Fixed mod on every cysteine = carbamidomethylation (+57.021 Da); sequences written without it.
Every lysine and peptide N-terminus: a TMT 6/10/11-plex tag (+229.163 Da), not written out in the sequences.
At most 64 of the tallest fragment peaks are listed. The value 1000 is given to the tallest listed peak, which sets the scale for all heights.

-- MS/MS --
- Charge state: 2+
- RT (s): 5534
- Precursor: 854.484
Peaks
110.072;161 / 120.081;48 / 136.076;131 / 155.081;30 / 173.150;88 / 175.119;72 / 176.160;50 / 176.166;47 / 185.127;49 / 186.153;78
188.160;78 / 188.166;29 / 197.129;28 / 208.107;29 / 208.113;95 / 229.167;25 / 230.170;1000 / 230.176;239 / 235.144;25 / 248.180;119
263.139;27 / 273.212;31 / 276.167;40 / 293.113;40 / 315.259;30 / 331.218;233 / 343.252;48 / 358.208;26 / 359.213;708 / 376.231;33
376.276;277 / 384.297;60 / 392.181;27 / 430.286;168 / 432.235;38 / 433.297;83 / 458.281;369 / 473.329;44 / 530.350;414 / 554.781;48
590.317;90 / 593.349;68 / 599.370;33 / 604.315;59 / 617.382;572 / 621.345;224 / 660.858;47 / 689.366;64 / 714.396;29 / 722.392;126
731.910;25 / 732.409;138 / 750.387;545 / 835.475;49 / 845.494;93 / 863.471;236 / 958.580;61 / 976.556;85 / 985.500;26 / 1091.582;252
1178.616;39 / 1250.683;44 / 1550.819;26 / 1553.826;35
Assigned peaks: 376.276 y1 +K; 433.297 y2 +G; 530.350 y3 +P; 617.382 y4 +S; 732.409 y5 +D; 845.494 y6 +L; 958.580 y7 +L; 1250.683 y9 +YE; 359.213 b1 +E; 458.281 b2 +V; 621.345 b3 +Y; 750.387 b4 +E; 863.471 b5 +L; 976.556 b6 +L; 1091.582 b7 +D; 1178.616 b8 +S; 599.370 y4-H2O; 714.396 y5-H2O; 331.218 a1; 430.286 a2; 593.349 a3; 722.392 a4; 835.475 a5; 155.081 int. PG; 235.144 int. VY-CO; 263.139 int. VY; 293.113 int. YE; 392.181 int. VYE; 136.076 immonium Y; 230.170 intact tag
Match: EVYELLDSPGK
Probability correct: 0.99
Modifications: only the fixed ones
Elemental formula: C72[13C]8H128N14[15N]2O24
Intensity explained: 75%
Bonds covered: 10 of 10
From protein: Bifunctional phosphoribosylaminoimidazole carboxylase/phosphoribosylaminoimidazole succinocarboxamide synthetase (PAICS, P22234)
Organism: Homo sapiens
Precursor neutral mass: 1706.953 Da
Stretches of unproven order: none

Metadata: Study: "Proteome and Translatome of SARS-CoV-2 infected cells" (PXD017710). Organism of origin: Homo sapiens. The sample: run type: fraction series; material: cells; fraction: 4. Proteins were cut into peptides with trypsin. For these measurements the instrument was Q Exactive HF and fragmentation was done by HCD.